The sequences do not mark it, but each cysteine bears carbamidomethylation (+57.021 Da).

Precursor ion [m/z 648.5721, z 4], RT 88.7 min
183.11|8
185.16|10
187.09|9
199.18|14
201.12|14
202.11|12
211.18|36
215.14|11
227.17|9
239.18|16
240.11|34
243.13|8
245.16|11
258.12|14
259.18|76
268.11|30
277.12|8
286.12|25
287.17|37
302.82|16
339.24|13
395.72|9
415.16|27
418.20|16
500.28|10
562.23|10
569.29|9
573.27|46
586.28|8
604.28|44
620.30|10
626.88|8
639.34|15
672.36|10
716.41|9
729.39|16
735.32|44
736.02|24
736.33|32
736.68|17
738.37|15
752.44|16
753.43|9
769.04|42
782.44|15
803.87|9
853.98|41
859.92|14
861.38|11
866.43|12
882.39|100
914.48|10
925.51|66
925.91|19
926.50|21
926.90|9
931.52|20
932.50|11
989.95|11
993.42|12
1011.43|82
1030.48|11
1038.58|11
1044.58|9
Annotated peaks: y(4) at 586.28, y(12)++ at 803.87, y(13)++ at 861.38, y(14)++ at 925.91, y(15)++ at 989.95, y(18)+++ at 736.02, y(19)+++ at 769.04, b(2) at 287.17, b(5) at 500.28, a(2) at 259.18
First choice: (+26)-IFVGGIKEDTEEYNLRDYFEK
Estimated confidence: 0.35
Other candidates: -

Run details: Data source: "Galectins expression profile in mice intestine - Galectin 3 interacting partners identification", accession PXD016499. The sample originates from Mus musculus. Sample details: strain: C57BL/6; material: jejunum enterocytes. The peptides come from proteins digested with trypsin. Method used for fragmentation: HCD.